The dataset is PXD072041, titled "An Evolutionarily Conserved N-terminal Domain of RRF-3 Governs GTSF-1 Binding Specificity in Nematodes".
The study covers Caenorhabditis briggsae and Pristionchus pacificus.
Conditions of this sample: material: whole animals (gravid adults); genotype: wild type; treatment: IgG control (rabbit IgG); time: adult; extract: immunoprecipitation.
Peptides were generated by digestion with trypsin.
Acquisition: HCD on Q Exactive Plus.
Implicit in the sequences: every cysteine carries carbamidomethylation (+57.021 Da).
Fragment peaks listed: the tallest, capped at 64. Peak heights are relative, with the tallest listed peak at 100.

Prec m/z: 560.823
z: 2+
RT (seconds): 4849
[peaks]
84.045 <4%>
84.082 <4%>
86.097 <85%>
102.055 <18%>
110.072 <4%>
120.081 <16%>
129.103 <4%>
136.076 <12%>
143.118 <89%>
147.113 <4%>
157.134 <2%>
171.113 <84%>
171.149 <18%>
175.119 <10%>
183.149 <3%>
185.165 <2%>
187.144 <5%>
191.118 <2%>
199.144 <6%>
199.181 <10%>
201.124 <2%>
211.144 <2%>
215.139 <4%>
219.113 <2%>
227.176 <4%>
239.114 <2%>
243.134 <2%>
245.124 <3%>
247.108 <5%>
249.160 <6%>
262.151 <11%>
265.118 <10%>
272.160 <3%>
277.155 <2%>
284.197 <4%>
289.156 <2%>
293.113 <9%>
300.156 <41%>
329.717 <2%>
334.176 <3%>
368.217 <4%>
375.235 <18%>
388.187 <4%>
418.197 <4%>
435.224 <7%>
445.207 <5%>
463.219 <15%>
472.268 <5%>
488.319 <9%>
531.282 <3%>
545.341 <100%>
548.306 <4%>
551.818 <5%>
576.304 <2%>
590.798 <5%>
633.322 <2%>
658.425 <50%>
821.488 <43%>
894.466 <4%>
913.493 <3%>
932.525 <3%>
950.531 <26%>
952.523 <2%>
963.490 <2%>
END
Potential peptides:
#1 VAEYLRIEK - 0.75
#2 VAEYLIREK - 0.20
Measured neutral mass: 1119.631 Da
Fragment ions, assuming the first: 84.045 imm(E-H2O), 84.082 imm(K-NH3), 86.097 imm(L/I), 102.055 imm(E), 129.103 y1-H2O, 136.076 imm(Y), 143.118 a2, 147.113 y1, 171.113 b2, 215.139 internal IE-CO, 243.134 internal IE, 249.160 internal YL-CO, 265.118 internal EY-CO, 272.160 a3, 277.155 internal YL, 293.113 internal EY, 300.156 b3, 329.717 y5^2+, 435.224 a4, 445.207 b4-H2O, 463.219 b4, 545.341 y4, 548.306 a5, 551.818 precursor-H2O^2+, 576.304 b5, 658.425 y5, 821.488 y6, 932.525 y7-H2O, 950.531 y7